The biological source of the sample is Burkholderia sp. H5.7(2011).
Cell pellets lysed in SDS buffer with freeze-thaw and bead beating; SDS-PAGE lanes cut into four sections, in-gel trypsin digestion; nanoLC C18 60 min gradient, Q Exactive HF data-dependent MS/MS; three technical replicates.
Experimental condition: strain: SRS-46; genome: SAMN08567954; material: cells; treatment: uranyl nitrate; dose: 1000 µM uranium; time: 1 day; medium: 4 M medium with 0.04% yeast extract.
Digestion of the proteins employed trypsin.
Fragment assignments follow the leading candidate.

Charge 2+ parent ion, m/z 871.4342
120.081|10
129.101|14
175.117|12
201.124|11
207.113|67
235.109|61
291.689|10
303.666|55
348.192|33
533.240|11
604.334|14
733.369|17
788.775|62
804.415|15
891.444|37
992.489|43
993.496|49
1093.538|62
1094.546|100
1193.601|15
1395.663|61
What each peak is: 207.113 -> a2, 1093.538 -> y11, 235.109 -> b2, 993.496 -> y10 isotope, 992.489 -> y10, 891.444 -> y9, 348.192 -> b3, 733.369 -> y7, 804.415 -> y8, 604.334 -> y6, 175.117 -> y1, 201.124 -> int(LS), 120.081 -> imm F
Best match: SFLSDVTTSAEGASLTR (99%)
Modifications: none | Chemical formula: C73H120N20O29 | Bonds covered: 9 of 16